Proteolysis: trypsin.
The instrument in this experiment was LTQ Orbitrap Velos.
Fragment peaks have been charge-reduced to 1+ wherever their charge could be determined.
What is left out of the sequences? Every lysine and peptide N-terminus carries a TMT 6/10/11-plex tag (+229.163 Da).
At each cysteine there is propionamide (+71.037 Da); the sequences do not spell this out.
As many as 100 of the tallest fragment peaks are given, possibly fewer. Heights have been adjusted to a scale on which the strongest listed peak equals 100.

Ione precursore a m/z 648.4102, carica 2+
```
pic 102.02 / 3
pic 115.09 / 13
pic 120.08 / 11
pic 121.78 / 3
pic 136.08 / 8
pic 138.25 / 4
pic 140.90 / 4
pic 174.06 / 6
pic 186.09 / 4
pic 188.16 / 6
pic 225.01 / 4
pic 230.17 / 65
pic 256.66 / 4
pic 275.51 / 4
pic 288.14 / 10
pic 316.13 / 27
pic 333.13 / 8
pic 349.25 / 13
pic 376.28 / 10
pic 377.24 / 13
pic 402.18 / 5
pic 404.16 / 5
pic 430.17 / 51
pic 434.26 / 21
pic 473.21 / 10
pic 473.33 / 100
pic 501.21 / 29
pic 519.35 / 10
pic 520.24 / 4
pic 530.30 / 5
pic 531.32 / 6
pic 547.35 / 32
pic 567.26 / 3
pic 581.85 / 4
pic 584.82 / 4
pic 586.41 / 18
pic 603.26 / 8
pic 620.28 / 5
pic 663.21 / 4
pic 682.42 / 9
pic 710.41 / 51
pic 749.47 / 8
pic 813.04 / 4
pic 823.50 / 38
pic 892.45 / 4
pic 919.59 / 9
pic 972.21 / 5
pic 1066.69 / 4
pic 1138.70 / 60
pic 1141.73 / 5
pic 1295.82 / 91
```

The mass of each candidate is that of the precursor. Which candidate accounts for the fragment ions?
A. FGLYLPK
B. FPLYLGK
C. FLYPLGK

A, peptide FGLYLPK. Matching the b and y ions to the spectrum gives 10 for A, 3 for B and 3 for C.

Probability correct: 0.99
Peaks accounted for:
- imm F, 120.08
- imm Y, 136.08
- whole tag, 230.17
- a1, 349.25
- y1, 376.28
- b1, 377.24
- b2, 434.26
- y2, 473.33
- a3, 519.35
- b3, 547.35
- y3, 586.41
- a4, 682.42
- b4, 710.41
- y4, 749.47
- b5, 823.50
- y6, 919.59
- precursor, 1295.82